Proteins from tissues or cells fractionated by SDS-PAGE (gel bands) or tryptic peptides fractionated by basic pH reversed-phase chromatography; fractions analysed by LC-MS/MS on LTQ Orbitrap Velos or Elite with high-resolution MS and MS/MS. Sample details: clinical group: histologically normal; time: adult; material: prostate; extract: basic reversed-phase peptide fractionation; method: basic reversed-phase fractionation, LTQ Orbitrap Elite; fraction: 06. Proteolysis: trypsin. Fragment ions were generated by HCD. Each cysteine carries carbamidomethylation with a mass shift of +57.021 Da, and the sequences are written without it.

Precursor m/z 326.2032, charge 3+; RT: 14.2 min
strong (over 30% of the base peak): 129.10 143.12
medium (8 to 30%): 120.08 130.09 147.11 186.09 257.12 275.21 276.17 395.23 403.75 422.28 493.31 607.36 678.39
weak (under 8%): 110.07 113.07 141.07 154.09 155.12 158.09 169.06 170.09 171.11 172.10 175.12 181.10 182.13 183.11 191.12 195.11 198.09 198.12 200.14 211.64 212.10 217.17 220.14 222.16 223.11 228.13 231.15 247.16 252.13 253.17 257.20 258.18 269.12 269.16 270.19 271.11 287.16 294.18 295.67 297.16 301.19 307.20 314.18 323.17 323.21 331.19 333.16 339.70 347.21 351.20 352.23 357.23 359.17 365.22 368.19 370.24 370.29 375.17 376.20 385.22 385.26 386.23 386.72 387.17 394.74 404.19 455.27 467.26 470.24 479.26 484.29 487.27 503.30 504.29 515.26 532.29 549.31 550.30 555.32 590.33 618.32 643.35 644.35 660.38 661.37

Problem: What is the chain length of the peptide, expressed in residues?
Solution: Its length is 9 residues.

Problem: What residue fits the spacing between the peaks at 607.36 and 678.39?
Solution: A residue mass of 71.04, that of alanine (A), matches the observed gap of 71.03.

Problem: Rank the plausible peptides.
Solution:
#1 GIKANAFKK | high, 99%

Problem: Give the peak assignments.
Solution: 120.08 is imm F | 129.10 is y1-H2O+ | 130.09 is y1-NH3+ | 143.12 is a2+ | 147.11 is y1+ | 158.09 is AN-CO internal | 171.11 is b2+ | 186.09 is AN internal | 200.14 is KA internal | 211.64 is y3++ | 247.16 is y4++ | 257.12 is ANA internal | 257.20 is y2-H2O+ | 258.18 is y2-NH3+ | 269.16 is b6-H2O++ | 275.21 is y2+ | 276.17 is FK internal | 295.67 is y5-NH3++ | 307.20 is y8+++ | 314.18 is KAN internal | 331.19 is y6-NH3++ | 333.16 is NAF internal | 339.70 is y6++ | 347.21 is AFK internal | 352.23 is b4-H2O+ | 370.24 is b4+ | 385.22 is KANA internal | 395.23 is y7-NH3++ | 403.75 is y7++ | 404.19 is ANAF internal | 422.28 is y3+ | 467.26 is b5-NH3+ | 484.29 is b5+ | 493.31 is y4+ | 555.32 is b6+ | 590.33 is y5-NH3+ | 607.36 is y5+ | 661.37 is y6-NH3+ | 678.39 is y6+